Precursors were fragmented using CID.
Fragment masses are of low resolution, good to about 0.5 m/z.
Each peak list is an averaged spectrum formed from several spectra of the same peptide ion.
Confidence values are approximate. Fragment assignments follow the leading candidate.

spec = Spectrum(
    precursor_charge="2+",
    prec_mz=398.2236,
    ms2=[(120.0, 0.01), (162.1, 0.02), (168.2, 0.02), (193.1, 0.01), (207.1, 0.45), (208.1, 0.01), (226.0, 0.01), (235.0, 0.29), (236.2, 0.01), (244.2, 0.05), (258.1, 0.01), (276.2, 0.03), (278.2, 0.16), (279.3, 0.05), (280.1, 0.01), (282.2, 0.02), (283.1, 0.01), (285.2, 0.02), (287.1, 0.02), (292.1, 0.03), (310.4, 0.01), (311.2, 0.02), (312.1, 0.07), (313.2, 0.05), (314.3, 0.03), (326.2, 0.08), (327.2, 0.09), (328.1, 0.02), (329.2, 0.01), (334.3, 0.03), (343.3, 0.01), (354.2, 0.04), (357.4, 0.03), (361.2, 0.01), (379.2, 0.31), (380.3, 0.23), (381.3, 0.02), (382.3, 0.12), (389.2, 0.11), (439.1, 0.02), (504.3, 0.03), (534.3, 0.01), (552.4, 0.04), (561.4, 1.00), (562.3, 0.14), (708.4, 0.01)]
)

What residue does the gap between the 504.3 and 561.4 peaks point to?
The gap equals 57.1 and corresponds to glycine (G), which has a residue mass of 57.0.

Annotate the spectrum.
y(2) = 244.2, y(3) = 357.4, y(4) = 504.3, y(5) = 561.4, b(2) = 235.0, b(3) = 292.1, b(4) = 439.1, b(5) = 552.4, a(2) = 207.1, parent-H2O++ = 389.2, y(5) M+1 = 562.3

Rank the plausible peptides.
#1 SFGFLPK (confidence 98%)

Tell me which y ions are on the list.
y2, y3, y4 and y5.